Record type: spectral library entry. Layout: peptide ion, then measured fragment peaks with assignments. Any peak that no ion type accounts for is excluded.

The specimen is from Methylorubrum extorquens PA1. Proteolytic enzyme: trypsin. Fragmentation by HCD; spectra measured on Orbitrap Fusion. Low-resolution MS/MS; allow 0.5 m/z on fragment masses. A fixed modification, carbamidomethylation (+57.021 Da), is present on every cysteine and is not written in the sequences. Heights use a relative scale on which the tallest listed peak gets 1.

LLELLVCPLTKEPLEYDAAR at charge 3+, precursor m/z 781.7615
[
199.1 1.00 a2
227.2 0.48 b2
317.2 0.17 y3
356.2 0.47 b3
469.4 0.29 b4 or y12^3
582.5 0.17 b5
724.3 0.20 y6
751.7 0.20 y13^2
832.3 0.74 y14^2
934.6 0.30 y8
935.6 0.18 y8 isotope
938.5 0.56 b8 or y16^2
994.6 0.46 y17^2
1059.4 0.56 y18^2
1063.5 0.20 y9
]
P(correct): 0.99

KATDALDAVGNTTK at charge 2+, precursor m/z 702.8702
[
129.1 0.91 y1-H2O
200.2 0.22 b2
349.4 0.23 y3
416.2 0.32 b4
459.3 0.21 a5
520.4 0.29 y5
600.4 0.25 b6
603.7 0.27 y12^2
690.6 0.35 y7
694.2 1.00 parent-H2O^2
805.5 0.44 y8
918.5 0.33 y9
989.6 0.41 y10
990.6 0.21 y10 isotope
1205.7 0.39 y12
1276.7 0.39 y13
]
P(correct): 0.99

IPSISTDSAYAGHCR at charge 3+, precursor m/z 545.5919
[
136.1 0.60 immonium Y
175.1 0.30 y1
280.1 0.21 b3-H2O
300.3 0.25 b6^2
335.0 0.20 y2
508.1 1.00 y14^3
529.3 0.97 y4
530.3 0.31 y4 isotope
569.3 0.34 y10^2
600.3 0.87 y5
601.3 0.32 y5 isotope
613.1 0.61 y11^2
669.7 0.62 y12^2
713.1 0.73 y13^2
761.8 0.42 y14^2
763.3 0.36 y6
921.6 0.22 y8
]
P(correct): 0.99